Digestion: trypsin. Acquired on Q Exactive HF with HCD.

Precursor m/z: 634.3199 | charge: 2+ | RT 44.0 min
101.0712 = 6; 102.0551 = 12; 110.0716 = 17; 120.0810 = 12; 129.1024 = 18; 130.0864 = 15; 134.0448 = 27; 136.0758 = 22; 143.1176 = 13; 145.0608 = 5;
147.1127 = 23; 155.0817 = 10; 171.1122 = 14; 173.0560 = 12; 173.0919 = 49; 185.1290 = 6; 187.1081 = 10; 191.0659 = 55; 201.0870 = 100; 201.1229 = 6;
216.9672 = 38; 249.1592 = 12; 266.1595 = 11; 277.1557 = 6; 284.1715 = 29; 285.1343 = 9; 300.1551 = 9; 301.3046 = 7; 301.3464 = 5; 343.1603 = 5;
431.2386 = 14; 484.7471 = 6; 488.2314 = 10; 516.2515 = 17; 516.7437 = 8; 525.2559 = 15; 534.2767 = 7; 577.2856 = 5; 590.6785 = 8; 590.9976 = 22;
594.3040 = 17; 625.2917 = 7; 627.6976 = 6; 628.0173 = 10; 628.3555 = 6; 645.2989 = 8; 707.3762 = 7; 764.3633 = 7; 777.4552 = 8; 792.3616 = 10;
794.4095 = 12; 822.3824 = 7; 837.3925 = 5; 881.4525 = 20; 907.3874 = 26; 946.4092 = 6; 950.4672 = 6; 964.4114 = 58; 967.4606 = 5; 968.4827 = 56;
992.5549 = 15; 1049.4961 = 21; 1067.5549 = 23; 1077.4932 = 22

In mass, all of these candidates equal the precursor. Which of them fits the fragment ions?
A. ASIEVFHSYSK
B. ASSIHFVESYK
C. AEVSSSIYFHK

C. The counts of b and y ions that match are 1 for A, 1 for B and 14 for C.

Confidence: 99%
Fragment ions:
* 102.06 = Imm-E
* 110.07 = Imm-H
* 120.08 = Imm-F
* 129.10 = y1-H2O
* 130.09 = y1-NH3
* 136.08 = Imm-Y
* 147.11 = y1
* 173.09 = a2
* 187.11 = VS internal
* 201.09 = b2
* 201.12 = SI internal
* 249.16 = IY-CO internal
* 266.16 = y2-H2O
* 277.16 = IY internal
* 284.17 = y2
* 285.13 = FH internal
* 300.16 = b3
* 431.24 = y3
* 484.75 = y8^2+
* 534.28 = y9^2+
* 577.29 = y4-NH3
* 594.30 = y4
* 707.38 = y5
* 794.41 = y6
* 837.39 = b8
* 881.45 = y7
* 950.47 = y8-H2O
* 968.48 = y8
* 1067.55 = y9